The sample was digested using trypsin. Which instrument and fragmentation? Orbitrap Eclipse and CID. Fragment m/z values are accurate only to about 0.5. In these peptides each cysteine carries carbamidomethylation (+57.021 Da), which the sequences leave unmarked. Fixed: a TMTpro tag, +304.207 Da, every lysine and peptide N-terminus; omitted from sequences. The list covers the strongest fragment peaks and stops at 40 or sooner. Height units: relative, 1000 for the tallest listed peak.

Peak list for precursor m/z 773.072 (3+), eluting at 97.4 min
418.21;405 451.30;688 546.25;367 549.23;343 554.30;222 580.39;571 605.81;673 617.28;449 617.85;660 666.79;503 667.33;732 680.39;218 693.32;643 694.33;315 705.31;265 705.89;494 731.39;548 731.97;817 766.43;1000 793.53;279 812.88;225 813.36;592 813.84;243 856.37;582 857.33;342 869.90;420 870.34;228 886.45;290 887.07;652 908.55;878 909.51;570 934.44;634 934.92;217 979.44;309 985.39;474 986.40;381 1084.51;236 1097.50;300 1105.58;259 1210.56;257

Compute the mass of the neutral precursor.
Multiplying (m/z − 1.00728) by 3 gives a neutral mass of 2316.194 Da.

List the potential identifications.
LYVLDPVEVEYFQGDAR 0.99

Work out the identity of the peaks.
y4+: 418.21
y5+: 546.25
b8++: 617.85
b9++: 667.33
b3+: 680.39
y6+: 693.32
y6+ 13C: 694.33
y12++: 705.31
b10++: 731.39
b4+: 793.53
b11++: 813.36
y7+: 856.37
y7+ 13C: 857.33
b12++: 886.45
b5+: 908.55
b5+ 13C: 909.51
b14++: 979.44
y8+: 985.39
y8+ 13C: 986.40
y9+: 1084.51

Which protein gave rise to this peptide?
Pyridoxamine 5'-phosphate oxidase (KY5_3530, A0A291QAG1), residues 182 to 198.

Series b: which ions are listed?
b3, b4, b5, b8, b9, b10, b11, b12 and b14.